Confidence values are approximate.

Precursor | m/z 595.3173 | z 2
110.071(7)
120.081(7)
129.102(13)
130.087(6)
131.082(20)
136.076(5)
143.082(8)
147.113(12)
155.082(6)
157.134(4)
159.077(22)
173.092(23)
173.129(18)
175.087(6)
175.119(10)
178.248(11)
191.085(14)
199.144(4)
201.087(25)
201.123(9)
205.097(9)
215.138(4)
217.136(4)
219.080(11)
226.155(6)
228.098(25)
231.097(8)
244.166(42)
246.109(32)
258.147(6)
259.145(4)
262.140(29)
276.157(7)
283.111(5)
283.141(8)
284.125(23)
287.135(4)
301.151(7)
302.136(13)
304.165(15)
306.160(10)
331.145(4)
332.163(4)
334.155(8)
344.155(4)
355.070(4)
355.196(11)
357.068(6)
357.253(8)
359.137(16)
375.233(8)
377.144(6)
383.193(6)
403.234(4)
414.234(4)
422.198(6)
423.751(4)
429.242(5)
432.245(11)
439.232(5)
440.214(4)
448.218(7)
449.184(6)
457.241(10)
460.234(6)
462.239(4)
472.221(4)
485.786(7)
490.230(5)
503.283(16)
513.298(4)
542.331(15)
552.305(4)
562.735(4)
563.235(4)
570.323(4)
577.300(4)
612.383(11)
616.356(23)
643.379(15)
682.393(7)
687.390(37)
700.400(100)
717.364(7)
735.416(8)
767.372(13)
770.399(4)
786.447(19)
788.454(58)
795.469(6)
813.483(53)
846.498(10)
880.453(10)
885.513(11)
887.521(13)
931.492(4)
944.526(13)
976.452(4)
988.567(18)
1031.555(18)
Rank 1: SASMLGTGQLPK
ID confidence: almost certain
Lower-ranked matches: none in contention
Mods: none
Chemical formula: C50H88N14O17S
Theoretical neutral mass: 1188.6173 Da
Matched intensity: 38%
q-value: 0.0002
Precursor neutral mass: 1188.620 Da
Termini: one end was not made by the enzyme
Peak annotations:
129.102,y1-18
130.087,y1-17
131.082,a2
147.113,y1
159.077,b2
226.155,y2-18
228.098,b3-18
244.166,y2
246.109,b3
287.135,int. TGQ
332.163,int. SML
344.155,int. GTGQ
357.253,y3
359.137,b4-18
377.144,b4
462.239,a5
472.221,b5-18
490.230,b5
542.331,y5
643.379,y6
682.393,y7-18
700.400,y7
795.469,y8-18
813.483,y8
944.526,y9
1031.555,y10

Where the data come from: Sample organism: Moorella thermoacetica ATCC 39073. Recorded for this sample: strain: ATCC 39073. Protein digestion was performed with trypsin. Acquired on Orbitrap Fusion Lumos with HCD.